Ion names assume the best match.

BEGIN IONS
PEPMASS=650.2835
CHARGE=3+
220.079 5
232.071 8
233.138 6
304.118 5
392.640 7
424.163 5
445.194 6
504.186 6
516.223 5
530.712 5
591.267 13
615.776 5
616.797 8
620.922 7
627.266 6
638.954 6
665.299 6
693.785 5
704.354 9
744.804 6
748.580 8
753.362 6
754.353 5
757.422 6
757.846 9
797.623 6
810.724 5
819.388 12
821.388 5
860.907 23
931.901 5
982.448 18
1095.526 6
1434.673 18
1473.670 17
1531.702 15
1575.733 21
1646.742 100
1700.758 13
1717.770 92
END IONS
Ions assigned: y5+ (591.267); y6+ (704.354); y7+ (819.388); y8+ (982.448); y9+ (1095.526); y10++ (616.797); y14+ (1531.702); y15+ (1646.742); y16+ (1717.770); b2+ (232.071); y11-NH3++ (665.299); y14-NH3++ (757.846); y16-NH3+ (1700.758)
Top hit: AC(+57.02)ADGGANHLYDLTEGER - 99%
Molecular formula: C79H121N25O31S; Monoisotopic mass: 1947.8381 Da; Precursor error: -4.8 ppm; Matched intensity: 60%; Cleavages seen: 9 of 17; Taxon: Mus musculus; Neutral mass: 1947.829 Da

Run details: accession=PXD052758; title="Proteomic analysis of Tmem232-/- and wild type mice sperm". The sample is from Mus musculus. Sperm lysed in 8 M urea with protease inhibitors, sonicated, BCA-quantified, trypsin-digested, TMT-labelled; UPLC coupled to timsTOF Pro; MaxQuant search against UniProt mouse. Conditions of this sample: material: sperm from caudal epididymis; time: 8 weeks old; multiplexed genotypes: Tmem232 knockout and wild type. The digestion used trypsin. The data come from timsTOF Pro. Fragment peaks have been charge-reduced to 1+ wherever their charge could be determined.